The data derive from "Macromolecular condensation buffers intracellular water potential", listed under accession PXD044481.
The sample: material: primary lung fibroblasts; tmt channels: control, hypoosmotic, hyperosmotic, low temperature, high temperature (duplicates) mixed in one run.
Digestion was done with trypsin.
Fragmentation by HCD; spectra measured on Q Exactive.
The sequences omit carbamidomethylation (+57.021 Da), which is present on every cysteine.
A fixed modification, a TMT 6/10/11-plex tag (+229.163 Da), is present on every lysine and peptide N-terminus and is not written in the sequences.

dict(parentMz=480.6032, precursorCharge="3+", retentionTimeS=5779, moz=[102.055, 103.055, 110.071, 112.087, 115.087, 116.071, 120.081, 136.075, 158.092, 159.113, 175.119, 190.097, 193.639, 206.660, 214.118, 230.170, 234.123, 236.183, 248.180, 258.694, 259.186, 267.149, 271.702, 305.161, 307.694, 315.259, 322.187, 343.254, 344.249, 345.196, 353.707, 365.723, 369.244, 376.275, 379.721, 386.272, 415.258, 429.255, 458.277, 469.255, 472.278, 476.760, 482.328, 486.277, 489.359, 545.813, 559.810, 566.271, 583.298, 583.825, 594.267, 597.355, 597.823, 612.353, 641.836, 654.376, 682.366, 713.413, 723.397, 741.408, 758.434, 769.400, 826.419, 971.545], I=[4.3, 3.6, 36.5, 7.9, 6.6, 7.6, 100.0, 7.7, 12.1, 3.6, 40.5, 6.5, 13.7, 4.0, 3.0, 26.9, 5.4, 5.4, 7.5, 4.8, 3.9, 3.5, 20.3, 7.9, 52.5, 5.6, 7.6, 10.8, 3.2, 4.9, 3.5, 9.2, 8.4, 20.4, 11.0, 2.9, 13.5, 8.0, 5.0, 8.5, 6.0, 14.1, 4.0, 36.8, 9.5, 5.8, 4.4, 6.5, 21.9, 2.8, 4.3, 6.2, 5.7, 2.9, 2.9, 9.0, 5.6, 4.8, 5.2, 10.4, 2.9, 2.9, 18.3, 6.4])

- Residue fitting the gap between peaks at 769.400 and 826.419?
  The step is 57.019; glycine (G) has residue mass 57.021 and matches it.

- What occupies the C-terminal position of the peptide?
  R = arginine.

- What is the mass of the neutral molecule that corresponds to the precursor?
  First m/z − 1.00728, then × 3: 1438.788 Da.

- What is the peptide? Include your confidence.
  RLDGSVNFFR
Chance of being right: 99%

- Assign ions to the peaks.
  y_1 = 175.12; y_2 = 322.19; y_3 = 469.26; y_4 = 583.30; y_5 = 682.37; y_6 = 769.40; y_7 = 826.42; b_1 = 386.27; b_1²⁺ = 193.64; b_3²⁺ = 307.69; b_5 = 758.43; b_5²⁺ = 379.72; b_6²⁺ = 429.26; b_7 = 971.55; b_7²⁺ = 486.28; b_8²⁺ = 559.81; y_1-NH3 = 158.09; y_2-NH3 = 305.16; y_4-NH3 = 566.27; b_2-NH3 = 482.33; b_3-NH3 = 597.36; b_4-NH3 = 654.38; b_5-NH3 = 741.41; internal VN = 214.12; Imm-R-NH3 = 112.09; Imm-F = 120.08; whole tag = 230.17

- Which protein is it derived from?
  Angiopoietin-related protein 2 (Angptl2, Q9R045), residues 322 to 331.